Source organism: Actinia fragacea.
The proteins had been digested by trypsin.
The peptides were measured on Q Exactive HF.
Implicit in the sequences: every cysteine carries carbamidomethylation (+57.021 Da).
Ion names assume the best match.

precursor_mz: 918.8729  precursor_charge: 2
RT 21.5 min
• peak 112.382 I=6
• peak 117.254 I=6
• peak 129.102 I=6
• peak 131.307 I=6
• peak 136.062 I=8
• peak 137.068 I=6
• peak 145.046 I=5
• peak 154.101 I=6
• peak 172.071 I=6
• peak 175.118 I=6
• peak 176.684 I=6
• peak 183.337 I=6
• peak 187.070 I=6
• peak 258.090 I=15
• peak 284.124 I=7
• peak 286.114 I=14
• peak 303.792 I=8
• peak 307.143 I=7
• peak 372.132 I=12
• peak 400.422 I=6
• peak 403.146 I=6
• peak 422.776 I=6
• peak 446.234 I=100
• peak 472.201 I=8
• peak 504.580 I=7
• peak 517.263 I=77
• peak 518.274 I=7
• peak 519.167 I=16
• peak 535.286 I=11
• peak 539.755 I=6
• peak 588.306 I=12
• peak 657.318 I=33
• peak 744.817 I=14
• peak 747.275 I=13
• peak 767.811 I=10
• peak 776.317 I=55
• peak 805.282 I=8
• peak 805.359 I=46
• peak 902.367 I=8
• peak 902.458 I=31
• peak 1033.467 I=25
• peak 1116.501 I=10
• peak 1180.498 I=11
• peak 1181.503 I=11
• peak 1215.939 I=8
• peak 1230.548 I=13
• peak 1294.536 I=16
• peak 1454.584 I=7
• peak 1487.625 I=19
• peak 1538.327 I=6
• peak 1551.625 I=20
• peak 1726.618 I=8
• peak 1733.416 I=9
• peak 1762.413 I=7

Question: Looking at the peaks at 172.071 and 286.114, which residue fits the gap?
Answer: It works out to 114.043, which fits asparagine (N) (residue mass 114.043).

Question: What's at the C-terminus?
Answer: Arginine (R).

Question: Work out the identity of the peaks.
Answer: 175.118 is y1+, 446.234 is y4+, 588.306 is y6+, 805.359 is y8+, 1033.467 is y10+, 1180.498 is y11+, 1294.536 is y12+, 1454.584 is y13+, 1551.625 is y14+, 776.317 is y14++, 172.071 is b2+, 286.114 is b3+, 902.367 is y9-H2O+, 1116.501 is y11-CH4SO+, 1230.548 is y12-CH4SO+, 1487.625 is y14-CH4SO+, 767.811 is y14-NH3++, 258.090 is int(PC), 372.132 is int(NPC), 519.167 is int(PCNM(ox)), 747.275 is int(PCNM(ox)ID), 1181.503 is y11+ M+1

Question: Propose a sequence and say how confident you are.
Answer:
* NGNPCNM(ox)IDGCAAPSSR [almost certain, 99%]

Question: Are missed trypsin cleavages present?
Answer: Missed cleavages: none.

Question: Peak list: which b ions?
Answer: b2 and b3.

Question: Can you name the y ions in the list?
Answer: y1, y4, y6, y8, y10, y11, y12, y13 and y14.

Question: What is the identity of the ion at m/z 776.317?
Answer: The annotation at m/z 776.317 is y14++, which stands for the last 14 residues (PCNMIDGCAAPSSR), charge 2+.